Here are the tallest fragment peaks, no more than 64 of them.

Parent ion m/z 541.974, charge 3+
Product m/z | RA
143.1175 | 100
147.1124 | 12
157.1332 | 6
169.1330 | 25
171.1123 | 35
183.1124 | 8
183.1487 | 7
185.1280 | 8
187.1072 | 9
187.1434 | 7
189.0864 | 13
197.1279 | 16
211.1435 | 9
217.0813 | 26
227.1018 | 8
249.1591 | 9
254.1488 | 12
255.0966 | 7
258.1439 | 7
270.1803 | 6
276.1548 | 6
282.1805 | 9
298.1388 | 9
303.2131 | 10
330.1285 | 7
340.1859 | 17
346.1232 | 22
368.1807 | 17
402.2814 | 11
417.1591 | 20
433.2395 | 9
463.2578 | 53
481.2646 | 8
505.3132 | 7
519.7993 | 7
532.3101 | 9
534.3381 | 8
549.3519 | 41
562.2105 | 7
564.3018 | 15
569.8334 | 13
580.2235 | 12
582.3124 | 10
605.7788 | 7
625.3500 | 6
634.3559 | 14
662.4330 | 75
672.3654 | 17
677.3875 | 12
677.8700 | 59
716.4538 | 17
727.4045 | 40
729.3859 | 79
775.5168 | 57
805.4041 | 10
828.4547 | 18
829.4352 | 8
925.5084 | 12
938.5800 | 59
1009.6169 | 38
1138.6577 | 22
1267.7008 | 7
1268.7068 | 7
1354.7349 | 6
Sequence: GIVSEEAYILFVRK
Confidence: 99%
Runners-up: nothing close
Modified residues: none; Calculated mass: 1622.9032 Da; From protein: Exosome complex exonuclease RRP44 (DIS3, Q9Y2L1); Protein positions: 844-857; Organism: Homo sapiens; Measured neutral mass: 1622.900 Da
Ion assignments: 147.11 is y1 | 303.21 is y2 | 402.28 is y3 | 549.35 is y4 | 662.43 is y5 | 775.52 is y6 | 938.58 is y7 | 1009.62 is y8 | 505.31 is y8²⁺ | 1138.66 is y9 | 569.83 is y9²⁺ | 1267.70 is y10 | 634.36 is y10²⁺ | 1354.73 is y11 | 677.87 is y11²⁺ | 727.40 is y12²⁺ | 171.11 is b2 | 270.18 is b3 | 625.35 is y10-H2O²⁺ | 143.12 is a2 | 187.11 is int. VS | 189.09 is int. SE-CO | 217.08 is int. SE | 330.13 is int. EEA | 346.12 is int. SEE | 417.16 is int. SEEA | 1268.71 is y10+i

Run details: The sample comes from Homo sapiens. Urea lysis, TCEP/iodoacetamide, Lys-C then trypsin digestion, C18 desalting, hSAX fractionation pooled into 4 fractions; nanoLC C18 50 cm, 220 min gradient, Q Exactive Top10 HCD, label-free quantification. Experimental condition: strain: NB4; material: cells; medium: RPMI-1640; method: label-free nanoLC-MS/MS, Q Exactive, Top10 HCD. The peptides result from digestion with trypsin. Peptides were fragmented with HCD.